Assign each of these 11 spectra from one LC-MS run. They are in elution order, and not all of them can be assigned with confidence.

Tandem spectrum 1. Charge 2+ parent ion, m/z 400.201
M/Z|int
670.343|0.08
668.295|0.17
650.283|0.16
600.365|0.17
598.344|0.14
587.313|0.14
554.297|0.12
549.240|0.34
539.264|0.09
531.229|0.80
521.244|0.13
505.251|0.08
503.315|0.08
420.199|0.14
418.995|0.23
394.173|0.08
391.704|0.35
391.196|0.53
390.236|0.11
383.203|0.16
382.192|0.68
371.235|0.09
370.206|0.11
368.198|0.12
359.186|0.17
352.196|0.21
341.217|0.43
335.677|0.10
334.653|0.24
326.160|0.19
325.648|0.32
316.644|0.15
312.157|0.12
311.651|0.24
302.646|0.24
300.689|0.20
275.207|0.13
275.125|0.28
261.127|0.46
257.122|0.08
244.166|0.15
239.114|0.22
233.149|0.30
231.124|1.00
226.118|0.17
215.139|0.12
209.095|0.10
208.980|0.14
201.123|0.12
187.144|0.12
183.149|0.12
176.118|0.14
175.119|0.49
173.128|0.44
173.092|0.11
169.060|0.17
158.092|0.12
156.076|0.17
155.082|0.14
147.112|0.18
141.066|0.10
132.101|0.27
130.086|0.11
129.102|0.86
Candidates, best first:
  EGDKHTL, very likely
Mods: none
Molecular formula: C33H54N10O13
Monoisotopic mass: 798.3872 Da
Bond coverage: 4 of 6
Protein: Protein S100-A6 (S100A6, P06703)
Peak labels:
132.101 → y1
169.060 → b2-H2O
215.139 → y2-H2O
233.149 → y2
275.125 → b5-H2O^2
325.648 → b6-H2O^2
334.653 → b6^2
335.677 → y6^2
352.196 → y3-H2O
370.206 → y3
391.196 → prec-H2O^2
549.240 → b5-H2O
650.283 → b6-H2O
668.295 → b6
670.343 → y6

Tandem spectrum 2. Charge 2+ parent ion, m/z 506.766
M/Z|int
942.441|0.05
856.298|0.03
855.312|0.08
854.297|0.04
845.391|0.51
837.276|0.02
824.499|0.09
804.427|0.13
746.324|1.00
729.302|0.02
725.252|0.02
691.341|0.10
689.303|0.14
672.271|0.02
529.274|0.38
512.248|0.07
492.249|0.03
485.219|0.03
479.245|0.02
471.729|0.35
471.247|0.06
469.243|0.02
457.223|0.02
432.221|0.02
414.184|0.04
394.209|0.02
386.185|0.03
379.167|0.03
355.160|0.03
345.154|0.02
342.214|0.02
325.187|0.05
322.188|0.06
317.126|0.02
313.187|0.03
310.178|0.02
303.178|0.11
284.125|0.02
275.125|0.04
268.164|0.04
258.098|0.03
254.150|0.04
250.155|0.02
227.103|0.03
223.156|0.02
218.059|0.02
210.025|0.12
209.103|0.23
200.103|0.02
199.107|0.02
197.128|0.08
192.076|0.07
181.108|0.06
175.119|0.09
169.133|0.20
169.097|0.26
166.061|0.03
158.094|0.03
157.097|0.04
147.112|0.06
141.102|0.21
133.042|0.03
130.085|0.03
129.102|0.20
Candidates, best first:
  AHIAQLCEK, very likely
Mods: none
Molecular formula: C43H73N13O13S
Monoisotopic mass: 1011.5172 Da
Bond coverage: 6 of 8
Peak labels:
129.102 → y1-H2O
130.085 → y1-NH3
147.112 → y1
181.108 → a2
209.103 → b2
322.188 → b3
379.167 → y3
394.209 → y7-NH3^2
471.247 → y8^2
492.249 → y4
691.341 → y6
804.427 → y7

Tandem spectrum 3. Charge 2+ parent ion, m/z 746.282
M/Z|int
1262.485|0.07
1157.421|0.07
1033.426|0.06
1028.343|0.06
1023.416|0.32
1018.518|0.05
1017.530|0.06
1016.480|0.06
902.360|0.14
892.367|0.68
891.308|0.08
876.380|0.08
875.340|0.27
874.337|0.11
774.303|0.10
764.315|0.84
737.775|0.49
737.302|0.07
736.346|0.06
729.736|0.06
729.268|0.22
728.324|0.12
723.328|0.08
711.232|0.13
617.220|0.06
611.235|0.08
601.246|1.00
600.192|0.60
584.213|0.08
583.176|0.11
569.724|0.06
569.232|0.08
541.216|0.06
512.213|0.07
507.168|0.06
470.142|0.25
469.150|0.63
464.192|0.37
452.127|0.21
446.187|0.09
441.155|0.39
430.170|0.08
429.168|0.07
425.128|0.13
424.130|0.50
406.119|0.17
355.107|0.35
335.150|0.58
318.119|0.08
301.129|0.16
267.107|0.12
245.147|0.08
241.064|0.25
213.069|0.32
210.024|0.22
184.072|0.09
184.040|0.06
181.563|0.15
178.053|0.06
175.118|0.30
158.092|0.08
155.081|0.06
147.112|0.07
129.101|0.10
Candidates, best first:
  C(+57.02)PN(-17.03)NMQYHEC(+57.02)R, likely
Peak labels:
158.092 → y1-NH3
175.118 → y1
267.107 → int(HE)
301.129 → int(YH)
318.119 → y2-NH3
335.150 → y2
355.107 → b3
430.170 → int(YHE)
441.155 → a4
446.187 → y3-H2O
452.127 → b4-NH3
464.192 → y3
469.150 → b4
512.213 → y7^2
569.232 → y8^2
600.192 → b5
601.246 → y4
711.232 → b6-NH3
737.775 → prec-NH3^2
764.315 → y5
875.340 → y6-NH3
891.308 → b7
892.367 → y6
1023.416 → y7
1157.421 → b9

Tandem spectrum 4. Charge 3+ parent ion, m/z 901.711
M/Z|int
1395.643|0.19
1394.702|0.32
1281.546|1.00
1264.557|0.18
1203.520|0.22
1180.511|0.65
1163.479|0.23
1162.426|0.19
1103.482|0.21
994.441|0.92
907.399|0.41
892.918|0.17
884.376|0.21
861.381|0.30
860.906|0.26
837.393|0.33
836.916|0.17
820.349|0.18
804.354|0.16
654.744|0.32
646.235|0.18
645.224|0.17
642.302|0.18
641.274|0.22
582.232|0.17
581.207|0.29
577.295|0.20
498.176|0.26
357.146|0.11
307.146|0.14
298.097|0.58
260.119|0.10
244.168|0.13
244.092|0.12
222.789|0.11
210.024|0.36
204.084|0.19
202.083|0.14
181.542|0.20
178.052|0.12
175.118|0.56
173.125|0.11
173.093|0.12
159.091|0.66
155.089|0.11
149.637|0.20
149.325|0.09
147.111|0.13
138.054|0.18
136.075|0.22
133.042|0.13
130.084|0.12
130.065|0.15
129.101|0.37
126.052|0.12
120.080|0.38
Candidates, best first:
  HC(+57.02)AEM(+15.99)SSNNNFLTWSSNEC(+57.02)NKR with an M+1 precursor, near certain
Mods: carbamidomethylation on C2, oxidation on M5 and carbamidomethylation on C19
Molecular formula: C108H164N36O40S3
Monoisotopic mass: 2701.1068 Da
Bond coverage: 11 of 21
Protein: Regenerating islet-derived protein 4 (REG4, Q9BYZ8)
Peak labels:
120.080 → immonium F
133.042 → immonium C(cam)
159.091 → immonium W
175.118 → y1
202.083 → int(SN)
244.092 → int(NE)
298.097 → b2
498.176 → b4
577.295 → y4
581.207 → b10^2
641.274 → y10^2
645.224 → b5
646.235 → b11-NH3^2
654.744 → b11^2
907.399 → y7
994.441 → y8
1163.479 → y9-NH3
1180.511 → y9
1264.557 → y10-NH3
1281.546 → y10

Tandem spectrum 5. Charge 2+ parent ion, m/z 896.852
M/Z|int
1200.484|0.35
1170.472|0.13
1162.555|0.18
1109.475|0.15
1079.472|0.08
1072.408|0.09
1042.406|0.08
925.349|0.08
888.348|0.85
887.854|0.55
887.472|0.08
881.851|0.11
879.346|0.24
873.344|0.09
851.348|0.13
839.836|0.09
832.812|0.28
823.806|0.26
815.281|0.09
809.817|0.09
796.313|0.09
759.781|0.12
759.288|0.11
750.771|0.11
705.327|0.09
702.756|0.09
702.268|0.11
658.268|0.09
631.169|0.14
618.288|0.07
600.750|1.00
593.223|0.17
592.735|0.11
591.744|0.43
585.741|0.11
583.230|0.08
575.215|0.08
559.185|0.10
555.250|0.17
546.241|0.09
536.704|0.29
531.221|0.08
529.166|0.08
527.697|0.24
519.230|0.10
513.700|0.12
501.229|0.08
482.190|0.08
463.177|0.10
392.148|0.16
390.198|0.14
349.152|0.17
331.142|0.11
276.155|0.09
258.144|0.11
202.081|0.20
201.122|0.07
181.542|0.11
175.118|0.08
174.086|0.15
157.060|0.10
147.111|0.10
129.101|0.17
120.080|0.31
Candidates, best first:
  NSFEDPC(+57.02)SLSVENEK with a calcium ion in place of two protons (+37.947 Da) (unlocalised), very likely
Protein: Mucin-5AC (MUC5AC, P98088)
Peak labels:
120.080 → immonium F
129.101 → y1-H2O
147.111 → y1
174.086 → a2
201.122 → int(SL)
202.081 → b2
258.144 → y2-H2O
276.155 → y2
331.142 → b3-H2O
349.152 → b3
390.198 → y3
392.148 → int(FED)
575.215 → b5-H2O
591.744 → y10-H2O^2
593.223 → b5
600.750 → y10^2
658.268 → y11^2
796.313 → y13^2
839.836 → y14^2
887.854 → prec-H2O^2
888.348 → prec-NH3^2
1200.484 → y10

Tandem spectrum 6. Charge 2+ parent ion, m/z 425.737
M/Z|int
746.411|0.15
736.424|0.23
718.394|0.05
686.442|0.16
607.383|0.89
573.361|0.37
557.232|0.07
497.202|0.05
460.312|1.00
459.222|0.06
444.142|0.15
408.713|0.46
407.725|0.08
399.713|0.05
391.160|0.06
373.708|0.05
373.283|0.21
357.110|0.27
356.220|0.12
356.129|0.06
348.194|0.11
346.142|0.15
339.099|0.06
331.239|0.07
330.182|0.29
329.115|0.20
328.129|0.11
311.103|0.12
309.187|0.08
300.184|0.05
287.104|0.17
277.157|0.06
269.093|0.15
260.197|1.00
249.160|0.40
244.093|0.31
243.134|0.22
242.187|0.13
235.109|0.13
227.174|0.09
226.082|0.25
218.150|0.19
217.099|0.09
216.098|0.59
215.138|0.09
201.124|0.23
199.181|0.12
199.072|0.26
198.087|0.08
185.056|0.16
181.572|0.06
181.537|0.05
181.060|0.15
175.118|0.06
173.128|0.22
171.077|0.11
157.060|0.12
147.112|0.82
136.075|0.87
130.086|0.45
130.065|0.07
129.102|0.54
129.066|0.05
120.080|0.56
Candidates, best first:
  NEFSILK, near certain
Mods: none
Molecular formula: C39H63N9O12
Monoisotopic mass: 849.4596 Da
Bond coverage: 6 of 6
Protein: Renin receptor (ATP6AP2, O75787)
Peak labels:
120.080 → immonium F
129.102 → y1-H2O
130.086 → y1-NH3
147.112 → y1
173.128 → int(SI-CO)
199.181 → int(IL-CO)
201.124 → int(SI)
216.098 → a2
217.099 → int(FS-H2O)
226.082 → b2-H2O
227.174 → int(IL)
235.109 → int(FS)
242.187 → y2-H2O
244.093 → b2
260.197 → y2
330.182 → int(FSI-H2O)
348.194 → int(FSI)
373.283 → y3
391.160 → b3
460.312 → y4
607.383 → y5
736.424 → y6

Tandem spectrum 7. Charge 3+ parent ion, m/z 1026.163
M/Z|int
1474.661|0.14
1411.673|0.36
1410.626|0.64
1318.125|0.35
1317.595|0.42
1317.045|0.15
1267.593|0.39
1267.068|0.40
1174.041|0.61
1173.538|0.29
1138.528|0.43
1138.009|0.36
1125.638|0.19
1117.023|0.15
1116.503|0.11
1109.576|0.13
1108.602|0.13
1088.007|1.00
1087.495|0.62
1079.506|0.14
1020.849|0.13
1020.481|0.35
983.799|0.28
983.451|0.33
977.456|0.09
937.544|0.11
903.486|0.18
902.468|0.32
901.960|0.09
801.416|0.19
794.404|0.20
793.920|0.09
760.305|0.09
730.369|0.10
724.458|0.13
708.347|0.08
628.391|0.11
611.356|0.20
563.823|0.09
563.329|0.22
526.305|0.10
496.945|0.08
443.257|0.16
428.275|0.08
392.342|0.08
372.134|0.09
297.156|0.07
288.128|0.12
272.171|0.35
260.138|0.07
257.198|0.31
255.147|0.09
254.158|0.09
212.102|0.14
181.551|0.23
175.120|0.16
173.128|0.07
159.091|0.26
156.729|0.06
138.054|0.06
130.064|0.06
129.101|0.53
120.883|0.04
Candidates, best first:
  KKGETWATPNC(+57.02)SEATC(+57.02)EGN(+0.98)NVISLRPR, long shot
  KKGETWATPNC(+57.02)SEATC(+57.02)EGNN(+0.98)VISLRPR, long shot
  KKGETWATPN(+0.98)C(+57.02)SEATC(+57.02)EGNNVISLRPR, long shot
Peak labels (top candidate):
129.101 → b2^2
159.091 → immonium W
175.120 → y1
212.102 → int(PN)
255.147 → y2-NH3
257.198 → b2
272.171 → y2
372.134 → int(PNC(+57.02))
428.275 → y3
443.257 → b4
526.305 → b5-H2O
563.823 → y10^2
611.356 → y5-NH3
628.391 → y5
708.347 → y12^2
724.458 → y6-NH3
794.404 → y14^2
801.416 → b7
902.468 → b8
937.544 → y8-NH3
1020.481 → prec-NH3^3
1079.506 → y19-NH3^2
1088.007 → y19^2
1108.602 → y10-H2O
1138.528 → y20^2
1174.041 → y21^2
1267.068 → y22^2
1317.595 → y23^2
1410.626 → y25^2
1474.661 → y26^2

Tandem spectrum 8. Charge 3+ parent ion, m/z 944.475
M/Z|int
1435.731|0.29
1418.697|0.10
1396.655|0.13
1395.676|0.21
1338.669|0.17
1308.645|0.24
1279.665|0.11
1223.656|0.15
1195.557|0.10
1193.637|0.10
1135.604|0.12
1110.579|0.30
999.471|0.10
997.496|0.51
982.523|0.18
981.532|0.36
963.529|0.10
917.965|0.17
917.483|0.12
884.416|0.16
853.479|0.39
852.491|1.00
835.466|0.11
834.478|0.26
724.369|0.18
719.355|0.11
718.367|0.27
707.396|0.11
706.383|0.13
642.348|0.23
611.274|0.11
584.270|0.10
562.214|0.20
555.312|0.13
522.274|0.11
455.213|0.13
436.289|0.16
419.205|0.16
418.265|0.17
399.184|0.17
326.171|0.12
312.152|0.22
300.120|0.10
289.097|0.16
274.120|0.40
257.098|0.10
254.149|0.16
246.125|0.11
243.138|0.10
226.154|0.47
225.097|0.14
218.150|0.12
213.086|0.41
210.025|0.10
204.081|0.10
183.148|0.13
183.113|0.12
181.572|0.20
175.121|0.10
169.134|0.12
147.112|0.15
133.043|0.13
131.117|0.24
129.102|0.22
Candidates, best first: none found

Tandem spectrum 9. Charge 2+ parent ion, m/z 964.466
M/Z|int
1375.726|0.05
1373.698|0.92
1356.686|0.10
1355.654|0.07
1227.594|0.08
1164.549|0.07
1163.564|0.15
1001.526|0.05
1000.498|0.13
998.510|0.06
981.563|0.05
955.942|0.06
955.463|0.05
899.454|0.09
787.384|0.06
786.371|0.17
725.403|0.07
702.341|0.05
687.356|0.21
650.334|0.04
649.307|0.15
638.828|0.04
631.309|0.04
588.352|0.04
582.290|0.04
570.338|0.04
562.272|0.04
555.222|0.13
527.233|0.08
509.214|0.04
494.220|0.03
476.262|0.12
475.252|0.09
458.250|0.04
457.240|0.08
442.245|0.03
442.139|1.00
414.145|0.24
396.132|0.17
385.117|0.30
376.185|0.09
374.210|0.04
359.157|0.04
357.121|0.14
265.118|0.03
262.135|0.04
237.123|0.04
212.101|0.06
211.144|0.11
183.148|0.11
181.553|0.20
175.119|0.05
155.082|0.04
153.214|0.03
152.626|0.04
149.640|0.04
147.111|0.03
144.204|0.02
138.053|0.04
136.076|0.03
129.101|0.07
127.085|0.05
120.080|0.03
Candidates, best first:
  C(+39.99)SGPGLPLYTLHSSVNDK, likely
Peak labels:
127.085 → int(GP-CO)
129.101 → y1-H2O
136.076 → immonium Y
147.111 → y1
155.082 → int(GP)
183.148 → int(LP-CO)
211.144 → int(LP)
212.101 → int(GPG)
237.123 → int(YT-CO)
262.135 → y2
265.118 → int(YT)
357.121 → a4
359.157 → y3-NH3
376.185 → y3
385.117 → b4
414.145 → a5
442.139 → b5
457.240 → y4-H2O
475.252 → y4
555.222 → b6
562.272 → y5
582.290 → y10^2
631.309 → y6-H2O
638.828 → y11^2
649.307 → y6
687.356 → y12^2
786.371 → y7
899.454 → y8
955.463 → prec-H2O^2
955.942 → prec-NH3^2
1000.498 → y9
1163.564 → y10
1356.686 → y12-NH3
1373.698 → y12

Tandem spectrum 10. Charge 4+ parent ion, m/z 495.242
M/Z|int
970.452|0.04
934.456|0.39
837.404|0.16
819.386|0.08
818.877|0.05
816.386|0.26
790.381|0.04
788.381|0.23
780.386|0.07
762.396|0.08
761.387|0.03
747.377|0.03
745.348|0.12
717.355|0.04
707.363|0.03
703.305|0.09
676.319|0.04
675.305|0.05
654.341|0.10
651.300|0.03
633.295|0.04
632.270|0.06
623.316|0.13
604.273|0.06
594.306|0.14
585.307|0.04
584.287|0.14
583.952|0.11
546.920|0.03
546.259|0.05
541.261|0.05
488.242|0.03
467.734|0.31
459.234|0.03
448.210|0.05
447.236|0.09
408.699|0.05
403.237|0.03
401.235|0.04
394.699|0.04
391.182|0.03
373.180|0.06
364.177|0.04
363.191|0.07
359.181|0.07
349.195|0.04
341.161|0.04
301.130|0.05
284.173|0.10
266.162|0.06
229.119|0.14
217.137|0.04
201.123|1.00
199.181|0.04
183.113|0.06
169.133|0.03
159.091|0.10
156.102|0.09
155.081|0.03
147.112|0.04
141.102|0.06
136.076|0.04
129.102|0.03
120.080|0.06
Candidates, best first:
  DIIMRPSC(+57.02)APGWFYHK, near certain
Mods: carbamidomethylation on C8
Molecular formula: C91H132N24O22S2
Monoisotopic mass: 1976.9389 Da
Bond coverage: 10 of 15
Protein: Regenerating islet-derived protein 4 (REG4, Q9BYZ8)
Peak labels:
120.080 → immonium F
129.102 → y1-H2O
136.076 → immonium Y
147.112 → y1
155.081 → int(PG)
159.091 → immonium W
201.123 → a2
229.119 → b2
266.162 → y2-H2O
284.173 → y2
301.130 → int(YH)
341.161 → int(PGW)
401.235 → int(IMR)
447.236 → y3
467.734 → y7^2
546.259 → y13^3
583.952 → y14^3
584.287 → y14^3 isotope
594.306 → y4
675.305 → y11^2
780.386 → y5
818.877 → y13^2
819.386 → y13^2 isotope
837.404 → y6
934.456 → y7

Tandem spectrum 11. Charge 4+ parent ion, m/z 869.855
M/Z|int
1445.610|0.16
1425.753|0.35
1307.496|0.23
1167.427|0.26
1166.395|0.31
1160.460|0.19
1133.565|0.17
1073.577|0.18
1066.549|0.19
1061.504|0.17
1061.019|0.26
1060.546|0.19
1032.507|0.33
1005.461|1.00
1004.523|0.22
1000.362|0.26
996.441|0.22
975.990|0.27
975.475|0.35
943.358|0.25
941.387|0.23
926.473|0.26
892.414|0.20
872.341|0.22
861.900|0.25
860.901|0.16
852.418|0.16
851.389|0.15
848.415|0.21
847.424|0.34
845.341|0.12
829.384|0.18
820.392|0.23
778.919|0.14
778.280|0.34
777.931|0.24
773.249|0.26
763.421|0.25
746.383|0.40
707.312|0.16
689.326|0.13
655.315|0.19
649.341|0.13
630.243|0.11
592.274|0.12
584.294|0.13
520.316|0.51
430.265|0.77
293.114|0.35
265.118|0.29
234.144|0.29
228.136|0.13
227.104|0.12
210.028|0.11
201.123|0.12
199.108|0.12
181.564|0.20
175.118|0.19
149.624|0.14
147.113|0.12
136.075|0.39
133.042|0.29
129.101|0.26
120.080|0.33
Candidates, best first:
  AC(+57.02)EDHC(+57.02)VAGC(+57.02)FC(+57.02)PEGTVLDDIGQTGC(+57.02)VPVSK with a calcium ion in place of two protons (+37.947 Da) (unlocalised), toss-up
Peak labels:
120.080 → immonium F
129.101 → y1-H2O
133.042 → immonium C(cam)
147.113 → y1
228.136 → int(VAG)
234.144 → y2
430.265 → y4
707.312 → y13^2
746.383 → y7
773.249 → b6
847.424 → y8
892.414 → y17^2
943.358 → b8
975.475 → y9
996.441 → y19-H2O^2
1000.362 → b9
1005.461 → y19^2
1032.507 → y10
1166.395 → b20^2

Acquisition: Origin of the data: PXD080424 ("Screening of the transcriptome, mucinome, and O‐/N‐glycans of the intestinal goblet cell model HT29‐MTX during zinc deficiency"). Species: Homo sapiens. Digestion: trypsin. Spectra from Orbitrap Eclipse, fragmentation method HCD.